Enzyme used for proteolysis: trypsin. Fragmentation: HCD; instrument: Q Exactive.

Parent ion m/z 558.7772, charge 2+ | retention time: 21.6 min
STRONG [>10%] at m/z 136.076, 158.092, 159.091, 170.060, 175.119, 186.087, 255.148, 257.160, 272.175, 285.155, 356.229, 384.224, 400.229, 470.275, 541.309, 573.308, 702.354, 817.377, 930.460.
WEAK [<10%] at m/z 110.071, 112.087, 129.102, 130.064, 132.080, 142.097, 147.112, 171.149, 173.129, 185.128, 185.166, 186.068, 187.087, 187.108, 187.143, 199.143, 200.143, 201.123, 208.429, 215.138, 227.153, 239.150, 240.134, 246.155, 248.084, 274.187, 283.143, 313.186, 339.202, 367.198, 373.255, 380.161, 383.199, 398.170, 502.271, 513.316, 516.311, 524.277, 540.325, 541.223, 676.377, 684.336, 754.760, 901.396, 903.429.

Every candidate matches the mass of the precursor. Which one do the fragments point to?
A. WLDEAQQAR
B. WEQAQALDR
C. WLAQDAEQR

Answer: A
b and y ions matched to peaks: 7 for A, 2 for B and 3 for C.

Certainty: 0.99
Fragment assignments:
112.087: imm. R-NH3
158.092: y1-NH3
159.091: imm. W
175.119: y1
246.155: y2
272.175: a2
502.271: y4
573.308: y5
684.336: y6-H2O
702.354: y6
817.377: y7
930.460: y8